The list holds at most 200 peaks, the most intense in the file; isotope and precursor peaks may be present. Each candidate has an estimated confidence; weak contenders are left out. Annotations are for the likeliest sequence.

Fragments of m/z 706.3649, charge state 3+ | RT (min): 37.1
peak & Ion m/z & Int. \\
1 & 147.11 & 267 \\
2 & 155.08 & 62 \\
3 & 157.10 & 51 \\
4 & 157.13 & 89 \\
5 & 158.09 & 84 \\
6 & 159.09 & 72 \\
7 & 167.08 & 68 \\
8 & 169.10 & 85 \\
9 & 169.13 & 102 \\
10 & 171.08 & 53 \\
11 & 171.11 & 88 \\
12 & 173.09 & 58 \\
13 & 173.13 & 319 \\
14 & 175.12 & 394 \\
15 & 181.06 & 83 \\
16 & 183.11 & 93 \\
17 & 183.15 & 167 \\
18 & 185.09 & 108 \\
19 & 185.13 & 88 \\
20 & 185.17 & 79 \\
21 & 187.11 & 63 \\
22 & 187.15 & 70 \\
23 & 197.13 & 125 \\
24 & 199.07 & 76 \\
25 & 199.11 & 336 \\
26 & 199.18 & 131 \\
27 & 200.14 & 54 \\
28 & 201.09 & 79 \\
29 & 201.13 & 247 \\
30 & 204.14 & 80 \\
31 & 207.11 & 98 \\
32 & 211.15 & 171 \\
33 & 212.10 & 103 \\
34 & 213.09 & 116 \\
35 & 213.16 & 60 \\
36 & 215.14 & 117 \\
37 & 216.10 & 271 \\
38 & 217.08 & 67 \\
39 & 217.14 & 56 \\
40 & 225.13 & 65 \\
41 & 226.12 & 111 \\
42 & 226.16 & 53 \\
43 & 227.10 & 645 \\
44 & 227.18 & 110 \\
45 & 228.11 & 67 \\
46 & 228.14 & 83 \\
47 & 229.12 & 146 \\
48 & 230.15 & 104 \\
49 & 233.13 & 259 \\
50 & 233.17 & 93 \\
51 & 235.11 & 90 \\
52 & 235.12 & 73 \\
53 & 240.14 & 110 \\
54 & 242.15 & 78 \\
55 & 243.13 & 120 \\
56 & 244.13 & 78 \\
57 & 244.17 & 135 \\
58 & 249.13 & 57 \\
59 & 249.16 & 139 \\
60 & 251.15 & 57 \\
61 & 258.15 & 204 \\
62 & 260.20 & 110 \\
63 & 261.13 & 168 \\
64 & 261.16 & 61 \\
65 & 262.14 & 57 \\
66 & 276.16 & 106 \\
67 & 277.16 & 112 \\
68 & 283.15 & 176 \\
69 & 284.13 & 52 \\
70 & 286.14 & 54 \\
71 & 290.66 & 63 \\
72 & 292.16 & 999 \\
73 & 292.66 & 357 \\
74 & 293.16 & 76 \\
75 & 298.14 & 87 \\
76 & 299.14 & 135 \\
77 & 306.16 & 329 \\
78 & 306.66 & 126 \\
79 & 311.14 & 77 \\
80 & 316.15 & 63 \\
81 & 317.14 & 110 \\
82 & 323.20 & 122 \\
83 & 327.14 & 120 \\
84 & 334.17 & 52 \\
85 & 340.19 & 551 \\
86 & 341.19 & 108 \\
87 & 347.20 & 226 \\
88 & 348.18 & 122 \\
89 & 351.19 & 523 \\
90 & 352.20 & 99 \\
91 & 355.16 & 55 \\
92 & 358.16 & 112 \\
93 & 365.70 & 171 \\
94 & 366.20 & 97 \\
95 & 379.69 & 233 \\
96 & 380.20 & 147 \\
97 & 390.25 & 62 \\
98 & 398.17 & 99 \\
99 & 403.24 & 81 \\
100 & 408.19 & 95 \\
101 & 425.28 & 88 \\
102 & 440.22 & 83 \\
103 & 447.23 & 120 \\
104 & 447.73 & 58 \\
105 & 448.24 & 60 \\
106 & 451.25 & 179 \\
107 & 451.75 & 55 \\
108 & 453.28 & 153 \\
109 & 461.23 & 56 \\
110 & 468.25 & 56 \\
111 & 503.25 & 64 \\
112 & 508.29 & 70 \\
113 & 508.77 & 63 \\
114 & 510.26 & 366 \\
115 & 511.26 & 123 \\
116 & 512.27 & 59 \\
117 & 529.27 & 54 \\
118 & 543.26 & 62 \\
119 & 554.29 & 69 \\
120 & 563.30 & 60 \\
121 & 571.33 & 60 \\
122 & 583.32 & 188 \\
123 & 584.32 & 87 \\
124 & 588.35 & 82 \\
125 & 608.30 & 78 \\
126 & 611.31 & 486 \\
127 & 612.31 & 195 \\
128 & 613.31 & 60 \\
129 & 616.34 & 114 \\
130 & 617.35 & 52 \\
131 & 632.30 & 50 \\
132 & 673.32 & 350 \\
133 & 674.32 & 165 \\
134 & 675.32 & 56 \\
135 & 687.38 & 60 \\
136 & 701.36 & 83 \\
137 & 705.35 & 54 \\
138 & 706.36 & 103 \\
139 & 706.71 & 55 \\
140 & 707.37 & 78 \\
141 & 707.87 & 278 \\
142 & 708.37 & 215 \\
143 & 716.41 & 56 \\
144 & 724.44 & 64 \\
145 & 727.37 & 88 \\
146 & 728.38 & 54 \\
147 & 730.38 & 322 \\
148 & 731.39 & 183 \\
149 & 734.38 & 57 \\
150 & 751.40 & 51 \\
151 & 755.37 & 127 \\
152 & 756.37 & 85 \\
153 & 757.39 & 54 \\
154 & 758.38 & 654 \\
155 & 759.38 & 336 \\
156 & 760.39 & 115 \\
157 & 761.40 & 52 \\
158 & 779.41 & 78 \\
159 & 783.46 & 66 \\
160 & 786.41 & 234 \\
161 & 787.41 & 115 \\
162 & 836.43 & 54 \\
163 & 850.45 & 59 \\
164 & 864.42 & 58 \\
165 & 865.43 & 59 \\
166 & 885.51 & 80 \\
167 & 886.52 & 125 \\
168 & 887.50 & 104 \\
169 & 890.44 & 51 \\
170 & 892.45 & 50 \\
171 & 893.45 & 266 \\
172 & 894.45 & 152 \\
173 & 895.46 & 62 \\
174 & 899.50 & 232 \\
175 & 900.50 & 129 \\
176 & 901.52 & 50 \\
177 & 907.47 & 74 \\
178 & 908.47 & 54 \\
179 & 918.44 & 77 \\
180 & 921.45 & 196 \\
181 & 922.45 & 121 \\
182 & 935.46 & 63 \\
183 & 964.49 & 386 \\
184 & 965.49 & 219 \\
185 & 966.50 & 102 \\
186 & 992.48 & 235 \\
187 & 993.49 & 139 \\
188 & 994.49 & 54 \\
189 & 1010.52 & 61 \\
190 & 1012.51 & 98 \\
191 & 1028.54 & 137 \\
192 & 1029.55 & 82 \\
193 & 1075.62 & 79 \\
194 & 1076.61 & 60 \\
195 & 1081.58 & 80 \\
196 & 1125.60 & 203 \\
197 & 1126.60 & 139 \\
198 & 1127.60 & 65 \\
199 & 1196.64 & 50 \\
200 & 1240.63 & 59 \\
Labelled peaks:
  147.11 y1
  276.16 y2
  347.20 y3
  510.26 y4
  673.32 y5
  786.41 y6
  899.50 y7
  1028.54 y8
  1125.60 y9
  563.30 y9^2+
  351.19 b2
  448.24 b3
  611.31 b4
  306.16 b4^2+
  758.38 b5
  379.69 b5^2+
  921.45 b6
  461.23 b6^2+
  992.48 b7
  258.15 y2-H2O
  1010.52 y8-H2O
  554.29 y9-H2O^2+
  323.20 a2
  583.32 a4
  730.38 a5
  893.45 a6
  964.49 a7
  706.36 p^3+
  298.14 APE internal
  340.19 PEL internal
  390.25 LLY internal
  398.17 YYA internal
  408.19 PYF internal
  453.28 PELL internal
  616.34 PELLY internal
  779.41 PELLYY internal
  306.66 b4^2+ 13C
  341.19 PEL internal 13C
  352.20 b2 13C
  511.26 y4 13C
  512.27 y4 13C2
  584.32 a4 13C
  612.31 b4 13C
  617.35 PELLY internal 13C
  674.32 y5 13C
  731.39 a5 13C
  759.38 b5 13C
  760.39 b5 13C2
  787.41 y6 13C
  894.45 a6 13C
  895.46 a6 13C2
  900.50 y7 13C
  922.45 b6 13C
  965.49 a7 13C
  966.50 a7 13C2
  993.49 b7 13C
  994.49 b7 13C2
  1029.55 y8 13C
  1126.60 y9 13C
  1127.60 y9 13C2
Suggested sequence: [+57.0215]-RHPYFYAPELLYYAEK (55%); RH[+57.0215]PYFYAPELLYYAEK (15%)
Measured neutral mass: 2116.073 Da

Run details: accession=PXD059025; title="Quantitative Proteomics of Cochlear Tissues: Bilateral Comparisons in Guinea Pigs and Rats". Organisms in this study: Rattus norvegicus and Cavia porcellus. Sample details: run type: fraction series; material: cochlea (whole tissue); health: healthy; extract: SDS-PAGE in-gel trypsin digest; fraction: gel slice 4. For digestion, trypsin was used. Instrument used: Q Exactive. Fragmentation used: HCD.